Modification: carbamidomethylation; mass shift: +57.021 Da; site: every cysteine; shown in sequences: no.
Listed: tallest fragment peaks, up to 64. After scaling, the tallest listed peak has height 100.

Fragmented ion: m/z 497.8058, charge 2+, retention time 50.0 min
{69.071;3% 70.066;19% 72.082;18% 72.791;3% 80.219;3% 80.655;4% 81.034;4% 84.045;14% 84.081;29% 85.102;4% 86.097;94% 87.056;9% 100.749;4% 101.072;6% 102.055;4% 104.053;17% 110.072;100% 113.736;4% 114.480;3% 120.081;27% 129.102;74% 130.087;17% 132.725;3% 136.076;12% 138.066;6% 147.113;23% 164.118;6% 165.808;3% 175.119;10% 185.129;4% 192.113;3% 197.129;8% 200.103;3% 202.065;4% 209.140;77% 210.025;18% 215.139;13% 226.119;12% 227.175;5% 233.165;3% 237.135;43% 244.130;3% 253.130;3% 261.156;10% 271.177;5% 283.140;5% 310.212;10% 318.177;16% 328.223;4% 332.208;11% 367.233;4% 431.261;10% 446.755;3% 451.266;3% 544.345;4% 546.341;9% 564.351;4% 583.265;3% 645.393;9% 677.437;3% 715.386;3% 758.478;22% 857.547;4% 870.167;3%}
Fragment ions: 72.08 [imm. V], 84.08 [imm. K-NH3], 86.10 [imm. L/I], 87.06 [imm. N], 110.07 [imm. H], 129.10 [y_1-H2O], 130.09 [y_1-NH3], 147.11 [y_1], 197.13 [int LT-H2O], 209.14 [a_2], 215.14 [int LT], 227.18 [int LL], 237.14 [b_2], 244.13 [y_2-NH3], 261.16 [y_2], 310.21 [int LTL-H2O], 318.18 [y_3], 328.22 [int LTL], 332.21 [b_3-H2O], 431.26 [y_4], 451.27 [b_4], 544.35 [y_5], 546.34 [b_5-H2O], 564.35 [b_5], 645.39 [y_6], 677.44 [b_6], 758.48 [y_7], 857.55 [y_8]
Top hit: HVLTLLGNK (99%)
Mods: none; Elemental formula: C45H79N13O12; Mass error: -0.1 ppm; Intensity explained: 73%; Bond coverage: 8 of 8; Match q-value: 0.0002; Observed mass: 993.597 Da; Order not fixed by the main ion series: none

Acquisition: Cleavage enzyme: trypsin. These spectra were measured on Q Exactive.